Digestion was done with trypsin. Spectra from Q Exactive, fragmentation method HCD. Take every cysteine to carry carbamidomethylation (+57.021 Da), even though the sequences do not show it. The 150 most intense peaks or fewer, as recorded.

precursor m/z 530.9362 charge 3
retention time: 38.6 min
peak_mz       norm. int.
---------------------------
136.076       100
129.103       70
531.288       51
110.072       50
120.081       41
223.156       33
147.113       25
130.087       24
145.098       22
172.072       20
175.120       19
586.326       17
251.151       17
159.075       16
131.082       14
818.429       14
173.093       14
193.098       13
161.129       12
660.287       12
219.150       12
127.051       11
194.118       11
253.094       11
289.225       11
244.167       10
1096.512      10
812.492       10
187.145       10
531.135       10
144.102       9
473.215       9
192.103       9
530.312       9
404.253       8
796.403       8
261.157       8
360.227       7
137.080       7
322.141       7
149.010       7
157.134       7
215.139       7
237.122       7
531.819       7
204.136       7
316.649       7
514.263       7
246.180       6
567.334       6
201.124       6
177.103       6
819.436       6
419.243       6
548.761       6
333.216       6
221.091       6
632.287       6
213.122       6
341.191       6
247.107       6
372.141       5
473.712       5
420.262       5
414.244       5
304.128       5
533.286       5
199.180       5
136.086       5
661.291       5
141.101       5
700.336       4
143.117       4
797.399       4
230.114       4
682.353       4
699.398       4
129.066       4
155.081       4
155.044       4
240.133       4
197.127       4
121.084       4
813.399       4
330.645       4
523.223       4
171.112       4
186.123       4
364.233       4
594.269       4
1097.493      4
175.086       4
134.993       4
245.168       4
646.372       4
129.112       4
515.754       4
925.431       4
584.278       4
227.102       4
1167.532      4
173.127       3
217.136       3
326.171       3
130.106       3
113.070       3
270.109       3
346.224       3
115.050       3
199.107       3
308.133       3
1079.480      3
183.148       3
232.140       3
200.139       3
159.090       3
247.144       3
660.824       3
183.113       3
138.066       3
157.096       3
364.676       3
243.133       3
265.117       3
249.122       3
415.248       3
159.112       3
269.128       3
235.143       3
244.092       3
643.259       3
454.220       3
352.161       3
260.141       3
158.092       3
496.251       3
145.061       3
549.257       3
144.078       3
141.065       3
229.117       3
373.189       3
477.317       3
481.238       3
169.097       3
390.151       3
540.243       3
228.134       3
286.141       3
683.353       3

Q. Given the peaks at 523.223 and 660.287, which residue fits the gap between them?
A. Spacing 137.064 -> histidine (H), residue mass 137.059.

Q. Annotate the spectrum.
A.
* 147.113 = y1
* 246.180 = y2
* 333.216 = y3
* 404.253 = y4
* 533.286 = y5
* 646.372 = y6
* 818.429 = y8
* 660.824 = y12^2+
* 172.072 = b2
* 523.223 = b5
* 660.287 = b6
* 330.645 = b6^2+
* 473.215 = b9^2+
* 594.269 = b11^2+
* 129.103 = y1-H2O
* 130.087 = y1-NH3
* 194.118 = y4-NH3^2+
* 155.044 = b2-NH3
* 643.259 = b6-NH3
* 144.078 = a2
* 286.141 = internal IGD
* 352.161 = internal VHD
* 390.151 = internal HDH
* 110.072 = Imm-H
* 130.106 = y1-H2O isotope
* 473.712 = b9^2+ isotope
* 661.291 = b6 isotope
* 819.436 = y8 isotope

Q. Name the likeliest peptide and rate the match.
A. GNVHDHIGDIEASVK, 99%
Likely also present: HIILPEVGGK (2+, m/z 531.82): y2 204.136, b2 251.151, y3 261.157, y4 360.227, b3 364.233, b4 477.317, y6 586.326, y8 812.492